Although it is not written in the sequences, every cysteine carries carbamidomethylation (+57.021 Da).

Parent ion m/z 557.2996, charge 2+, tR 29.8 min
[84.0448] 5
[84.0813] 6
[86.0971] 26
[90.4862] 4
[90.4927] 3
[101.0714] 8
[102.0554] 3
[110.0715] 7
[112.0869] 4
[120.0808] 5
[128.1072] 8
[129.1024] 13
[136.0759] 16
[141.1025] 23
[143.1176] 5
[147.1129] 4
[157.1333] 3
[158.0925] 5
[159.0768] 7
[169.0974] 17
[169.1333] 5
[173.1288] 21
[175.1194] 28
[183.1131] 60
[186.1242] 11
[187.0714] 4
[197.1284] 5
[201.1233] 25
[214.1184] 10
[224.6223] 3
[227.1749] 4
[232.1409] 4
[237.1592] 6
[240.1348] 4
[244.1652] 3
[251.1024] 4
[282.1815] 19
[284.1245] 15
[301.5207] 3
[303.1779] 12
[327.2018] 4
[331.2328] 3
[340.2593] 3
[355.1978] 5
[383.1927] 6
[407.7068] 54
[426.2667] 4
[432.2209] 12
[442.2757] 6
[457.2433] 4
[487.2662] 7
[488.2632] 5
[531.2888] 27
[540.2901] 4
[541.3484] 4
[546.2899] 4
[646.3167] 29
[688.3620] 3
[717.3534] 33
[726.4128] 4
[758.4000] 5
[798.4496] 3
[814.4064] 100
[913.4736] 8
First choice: VTVPADVEAGR, probability 99%
Formula: C47H80N14O17
Monoisotopic mass: 1112.5826 Da
Error: +1.8 ppm
Matched intensity: 71%
Bonds covered: 9 of 10
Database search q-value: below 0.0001
Taxon: Streptomyces peucetius
Neutral mass: 1112.585 Da
Order not fixed by the main ion series: V1-T2
Matched peaks: 84.0448 = imm E-H2O | 102.0554 = imm E | 112.0869 = imm R-NH3 | 141.1025 = internal PA-CO | 158.0925 = y1-NH3 | 159.0768 = internal AD-CO | 169.0974 = internal PA | 169.1333 = internal VP-CO | 173.1288 = a2 | 175.1194 = y1 | 183.1131 = b2-H2O | 187.0714 = internal AD | 197.1284 = internal VP | 201.1233 = b2 | 232.1409 = y2 | 282.1815 = b3-H2O | 284.1245 = internal PAD | 303.1779 = y3 | 383.1927 = internal VPAD | 407.7068 = y8^2 | 432.2209 = y4 | 457.2433 = y9^2 | 531.2888 = y5 | 646.3167 = y6 | 717.3534 = y7 | 814.4064 = y8 | 913.4736 = y9

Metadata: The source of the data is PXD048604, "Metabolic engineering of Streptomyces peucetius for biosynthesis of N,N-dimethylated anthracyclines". Origin (species): Streptomyces peucetius subsp. caesius. The protease used was trypsin. Spectra from Q Exactive HF, fragmentation method HCD.